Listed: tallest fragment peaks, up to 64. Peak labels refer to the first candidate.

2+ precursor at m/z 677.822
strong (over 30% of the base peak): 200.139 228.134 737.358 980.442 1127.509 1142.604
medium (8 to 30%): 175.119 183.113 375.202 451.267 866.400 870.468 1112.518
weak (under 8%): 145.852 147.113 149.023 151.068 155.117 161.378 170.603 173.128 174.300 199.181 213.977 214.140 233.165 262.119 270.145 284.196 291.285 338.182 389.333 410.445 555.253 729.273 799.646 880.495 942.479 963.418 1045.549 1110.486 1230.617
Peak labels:
175.119 → y1
200.139 → a2
228.134 → b2
262.119 → int. FN
338.182 → y2
375.202 → b3
451.267 → y3
555.253 → y9-H2O 2+
737.358 → y6
866.400 → y7
963.418 → y8-NH3
980.442 → y8
1110.486 → y9-NH3
1127.509 → y9
Top hit: NLFNEGNDIYR (confidence 99%)
Modified residues: none; Formula: C59H87N17O20; Monoisotopic mass: 1353.6313 Da; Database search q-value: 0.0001; Protein: C3H1-type domain-containing protein (Zc3h7a, Q3UBH9); Taxon: Mus musculus

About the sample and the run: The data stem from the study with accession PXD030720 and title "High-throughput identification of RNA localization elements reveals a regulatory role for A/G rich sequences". Sample from Mus musculus. Sample conditions: material: RNA pull-down eluate from differentiated neuronal cell lysate; extract: desthiobiotinylated RNA affinity purification. The proteins underwent trypsin digestion. MS instrument: Q Exactive HF. Processing: isotope clusters collapsed and converted to charge 1; other peaks left as measured.